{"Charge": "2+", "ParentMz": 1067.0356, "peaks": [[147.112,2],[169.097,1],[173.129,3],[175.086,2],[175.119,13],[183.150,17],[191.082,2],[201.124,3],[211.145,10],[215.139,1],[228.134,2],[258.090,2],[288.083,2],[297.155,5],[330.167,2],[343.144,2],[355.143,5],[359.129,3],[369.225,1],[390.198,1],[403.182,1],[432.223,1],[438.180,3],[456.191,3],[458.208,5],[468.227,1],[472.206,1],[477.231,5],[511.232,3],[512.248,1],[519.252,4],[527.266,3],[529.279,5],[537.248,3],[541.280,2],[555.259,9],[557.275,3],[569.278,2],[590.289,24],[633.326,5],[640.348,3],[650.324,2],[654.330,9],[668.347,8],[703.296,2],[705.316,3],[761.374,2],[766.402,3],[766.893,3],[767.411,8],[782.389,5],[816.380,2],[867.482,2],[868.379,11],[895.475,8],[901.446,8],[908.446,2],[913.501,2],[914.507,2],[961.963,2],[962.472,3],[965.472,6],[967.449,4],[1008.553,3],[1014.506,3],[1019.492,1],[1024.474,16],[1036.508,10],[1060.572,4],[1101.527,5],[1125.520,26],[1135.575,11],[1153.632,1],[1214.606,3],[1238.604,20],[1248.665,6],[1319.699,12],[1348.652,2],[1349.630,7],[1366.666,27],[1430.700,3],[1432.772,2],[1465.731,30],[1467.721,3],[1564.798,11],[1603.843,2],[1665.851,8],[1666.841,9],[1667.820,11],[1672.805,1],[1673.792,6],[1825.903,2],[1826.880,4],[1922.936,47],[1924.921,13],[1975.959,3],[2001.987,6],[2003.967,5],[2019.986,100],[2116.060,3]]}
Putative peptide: LPPC(cam)TVVQLTGVYDAGTADR
Match probability: 99%
Competing matches: none found
Mods: carbamidomethylation on C4 | Molecular formula: C92H149N25O31S | Precursor mass error: -0.3 ppm | Share of listed intensity explained: 72% | Bond coverage: 16 of 19 | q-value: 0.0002 | Source protein: Deoxyribonucleoside regulator (deoR, A0ABY3ZAF0) | Position in protein: 141-160 | Neutral mass: 2132.057 Da | Residues the ladder does not order: G16-D19
Peak assignments:
ion	m/z
y1	175.119
y5	519.252
y6	590.289
y7	705.316
y8	868.379
y9	967.449
y10	1024.474
y11	1125.520
y12	1238.604
y13	1366.666
y14	1465.731
y15	1564.798
y16	1665.851
y17	1825.903
y18	1922.936
y18^2	961.963
y19	2019.986
b2	211.145
b4	468.227
b5	569.278
b6	668.347
b7	767.411
b8	895.475
b9	1008.553
y13-H2O	1348.652
y13-NH3	1349.630
y19-H2O	2001.987
b12-NH3	1248.665
b18-NH3	1826.880
a2	183.150
a5	541.280
a6	640.348
a8	867.482
int TV-CO	173.129
int TV	201.124
int LT	215.139
int VQ	228.134
int PC(cam)	258.090
int PPC(cam)	355.143
int PPC(cam)T	456.191
int PC(cam)TV	458.208
int PPC(cam)TV	555.259
int PC(cam)TVV	557.275
int PPC(cam)TVV	654.330
y18^2 13C	962.472
y16 13C	1666.841

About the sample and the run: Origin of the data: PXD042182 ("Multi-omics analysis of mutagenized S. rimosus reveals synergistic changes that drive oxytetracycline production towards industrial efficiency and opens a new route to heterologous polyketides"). In terms of species, the sample is from Streptomyces rimosus subsp. rimosus. Digestion of the proteins employed trypsin. Measured on Q Exactive HF. Charge deconvolution was applied to those fragments whose charge was readable.